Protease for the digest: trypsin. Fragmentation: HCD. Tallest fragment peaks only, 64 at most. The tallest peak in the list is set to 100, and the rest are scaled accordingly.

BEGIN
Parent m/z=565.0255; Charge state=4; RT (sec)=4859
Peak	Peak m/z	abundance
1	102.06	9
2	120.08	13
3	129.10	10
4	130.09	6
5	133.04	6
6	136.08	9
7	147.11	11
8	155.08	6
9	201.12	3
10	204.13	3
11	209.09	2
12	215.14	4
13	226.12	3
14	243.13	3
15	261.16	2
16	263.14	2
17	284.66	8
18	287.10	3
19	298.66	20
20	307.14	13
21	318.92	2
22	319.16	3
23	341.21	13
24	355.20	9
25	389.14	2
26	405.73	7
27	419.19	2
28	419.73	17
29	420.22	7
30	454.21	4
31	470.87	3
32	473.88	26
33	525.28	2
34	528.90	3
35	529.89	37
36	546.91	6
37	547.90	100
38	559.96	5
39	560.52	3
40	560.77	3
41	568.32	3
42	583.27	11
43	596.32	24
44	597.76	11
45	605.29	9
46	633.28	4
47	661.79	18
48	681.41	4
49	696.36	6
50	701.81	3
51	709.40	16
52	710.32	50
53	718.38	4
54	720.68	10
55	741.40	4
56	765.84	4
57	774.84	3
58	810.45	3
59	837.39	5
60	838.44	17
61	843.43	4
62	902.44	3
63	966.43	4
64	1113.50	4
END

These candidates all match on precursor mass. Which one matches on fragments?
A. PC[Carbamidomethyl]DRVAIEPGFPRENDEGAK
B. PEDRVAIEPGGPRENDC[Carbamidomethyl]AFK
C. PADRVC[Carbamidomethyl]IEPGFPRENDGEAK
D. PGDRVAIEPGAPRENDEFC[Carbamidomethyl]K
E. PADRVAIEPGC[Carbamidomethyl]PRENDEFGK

PGDRVAIEPGAPRENDEFC[Carbamidomethyl]K (D). Matching the b and y ions to the spectrum gives 3 for A, 2 for B, 3 for C, 20 for D and 3 for E.

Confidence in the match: 0.99
Peak assignments: 147.11 y1; 307.14 y2; 454.21 y3; 597.76 y9++; 633.28 y10++; 661.79 y11++; 710.32 y12++; 473.88 y12+++; 774.84 y13++; 720.68 y19+++; 155.08 b2; 525.28 b5; 263.14 b5++; 596.32 b6; 298.66 b6++; 709.40 b7; 355.20 b7++; 838.44 b8; 419.73 b8++; 902.44 b17++; 129.10 y1-H2O; 130.09 y1-NH3; 701.81 y12-NH3++; 765.84 y13-H2O++; 568.32 a6; 681.41 a7; 810.45 a8; 560.52 precursor-H2O++++; 560.77 precursor-NH3++++; 215.14 internal-IE-CO; 226.12 internal-PGA; 243.13 internal-IE; 102.06 imm E; 120.08 imm F; 133.04 imm C(cam)